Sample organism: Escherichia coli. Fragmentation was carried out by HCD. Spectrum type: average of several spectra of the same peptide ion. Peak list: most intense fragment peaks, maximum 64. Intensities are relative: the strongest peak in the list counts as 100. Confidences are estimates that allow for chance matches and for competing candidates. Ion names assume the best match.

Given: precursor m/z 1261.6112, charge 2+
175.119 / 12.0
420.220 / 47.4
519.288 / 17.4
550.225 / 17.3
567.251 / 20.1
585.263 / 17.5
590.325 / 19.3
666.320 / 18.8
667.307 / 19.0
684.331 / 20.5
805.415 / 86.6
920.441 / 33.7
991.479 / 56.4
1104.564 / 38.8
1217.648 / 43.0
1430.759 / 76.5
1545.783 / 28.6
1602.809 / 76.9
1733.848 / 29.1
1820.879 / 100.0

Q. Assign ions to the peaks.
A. 175.119 y1 +R, 420.220 y4 +SGT, 519.288 y5 +V, 590.325 y6 +A, 805.415 y9 +SGA, 991.479 y11 +AD, 1104.564 y12 +L, 1217.648 y13 +L, 1430.759 y16 +GGV, 1545.783 y17 +N(deam), 1733.848 y19 +MG, 1820.879 y20 +S, 585.263 b7-H2O, 684.331 b8-H2O

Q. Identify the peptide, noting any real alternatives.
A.
1) NGGTATTVSMGN(deam)GGVLLADSGAAVSGTR - 99%

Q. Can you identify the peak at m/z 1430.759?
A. The ion y16 gives the peak at m/z 1430.759; it corresponds to the last 16 residues (GGVLLADSGAAVSGTR), charge 1+.

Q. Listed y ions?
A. y1, y4, y5, y6, y9, y11, y12, y13, y16, y17, y19 and y20.

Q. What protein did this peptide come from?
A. Antigen 43 (flu, P39180), residues 372 to 399.